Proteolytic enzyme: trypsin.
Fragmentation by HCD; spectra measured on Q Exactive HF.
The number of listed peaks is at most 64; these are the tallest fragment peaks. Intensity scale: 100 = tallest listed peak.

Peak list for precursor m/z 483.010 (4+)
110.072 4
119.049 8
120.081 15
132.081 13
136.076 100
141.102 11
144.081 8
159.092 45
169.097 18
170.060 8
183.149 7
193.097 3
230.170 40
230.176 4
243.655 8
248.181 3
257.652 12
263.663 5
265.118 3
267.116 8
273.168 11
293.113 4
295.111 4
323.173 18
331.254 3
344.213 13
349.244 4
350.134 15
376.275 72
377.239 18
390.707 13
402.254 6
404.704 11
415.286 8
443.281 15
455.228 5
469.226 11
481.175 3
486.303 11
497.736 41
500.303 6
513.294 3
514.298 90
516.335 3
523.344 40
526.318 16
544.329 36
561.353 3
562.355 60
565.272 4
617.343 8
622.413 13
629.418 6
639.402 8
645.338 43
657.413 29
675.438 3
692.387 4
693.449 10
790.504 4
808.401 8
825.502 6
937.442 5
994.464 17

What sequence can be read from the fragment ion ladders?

The precursor is at m/z 483.010, its charge is 4+, and its neutral mass is 1928.011 Da.

y-ion series, C-terminus onward, starting at 19.018 (water plus a proton):
y1 376.275: +357.257 = K(+229.16)
y2 562.355: +186.080 = W
y3 675.438: +113.083 = L/I
Delta mass, final y ion to intact peptide (MH+): 1253.58 = residues not identified by this step

The b series is read from the N-terminus and starts from a proton (1.007):
b1 377.239: +376.232 = F with the terminal +229.16
b2 514.298: +137.059 = H
b3 645.338: +131.040 = M
b4 808.401: +163.063 = Y
b5 937.442: +129.041 = E
b6 994.464: +57.022 = G

The complement of y 675.438 lies 260.12 from b 994.464: possibly L/I + M(+15.99), or P + Y

Sequence with mass gaps: [+229.1629]-FHMYEG[gap 260.12]LWK[+229.1629]. L = Leu or Ile.

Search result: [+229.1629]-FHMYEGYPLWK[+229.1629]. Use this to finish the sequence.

260.12 = YP (calculated 260.116)
The peptide's calculated mass is 1928.006 Da.

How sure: 99%
Assignments: 136.076 imm(Y); 514.298 b_2; 376.275 y_1; 562.355 y_2; 159.092 imm(W); 645.338 b_3; 497.736 b_6²⁺; 230.170 whole tag; 323.173 b_3²⁺; 377.239 b_1; 994.464 b_6; 350.134 int. YEG; 120.081 imm(F); 257.652 b_2²⁺; 404.704 b_4²⁺; 273.168 y_2-NH3²⁺; 486.303 a_2; 469.226 b_5²⁺; 617.343 a_3; 267.116 int. MY-CO; 808.401 b_4; 937.442 b_5; 110.072 imm(H); 349.244 a_1; 293.113 int. YE; 295.111 int. MY; 675.438 y_3; 265.118 int. YE-CO; 481.175 int. MYEG
Probably mixed in: [+229.1629]-NVTLPAVFK[+229.1629], 3+, precursor 482.97. Ions: 443.281 b_2; 523.344 y_2; 544.329 b_3; 622.413 y_3; 657.413 b_4; 693.449 y_4; 790.504 y_5; 825.502 b_6